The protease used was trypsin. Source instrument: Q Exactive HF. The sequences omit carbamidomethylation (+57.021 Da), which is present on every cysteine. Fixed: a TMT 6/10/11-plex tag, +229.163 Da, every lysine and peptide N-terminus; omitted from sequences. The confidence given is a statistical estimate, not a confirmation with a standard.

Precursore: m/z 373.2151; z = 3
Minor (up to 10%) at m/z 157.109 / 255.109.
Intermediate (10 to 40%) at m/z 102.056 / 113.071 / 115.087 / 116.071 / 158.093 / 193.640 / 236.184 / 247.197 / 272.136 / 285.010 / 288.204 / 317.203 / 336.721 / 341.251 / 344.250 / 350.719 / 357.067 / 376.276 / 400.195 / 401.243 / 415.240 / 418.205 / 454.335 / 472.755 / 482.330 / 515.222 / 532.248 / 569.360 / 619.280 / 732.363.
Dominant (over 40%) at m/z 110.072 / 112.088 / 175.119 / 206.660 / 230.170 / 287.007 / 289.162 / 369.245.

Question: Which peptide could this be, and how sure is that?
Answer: RLSNENR
How sure: 99%
Also possible: none found

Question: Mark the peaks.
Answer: 175.119 y_1, 289.162 y_2, 418.205 y_3, 532.248 y_4, 619.280 y_5, 732.363 y_6, 193.640 b_1++, 350.719 b_4++, 415.240 b_5++, 157.109 y_1-H2O, 158.093 y_1-NH3, 272.136 y_2-NH3, 400.195 y_3-H2O, 515.222 y_4-NH3, 482.330 b_2-NH3, 569.360 b_3-NH3, 102.056 imm(E), 112.088 imm(R-NH3), 230.170 tag ion

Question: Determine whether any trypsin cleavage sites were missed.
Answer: Missed cleavage count: 1; located after R1.

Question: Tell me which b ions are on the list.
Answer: b1, b4 and b5.

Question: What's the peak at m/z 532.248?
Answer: The ion at m/z 532.248 is y_4, corresponding to the last 4 residues (NENR), charge 1+.

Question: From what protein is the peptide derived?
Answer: Inter-alpha-trypsin inhibitor heavy chain H2 (Itih2, Q61703), residues 464 to 470.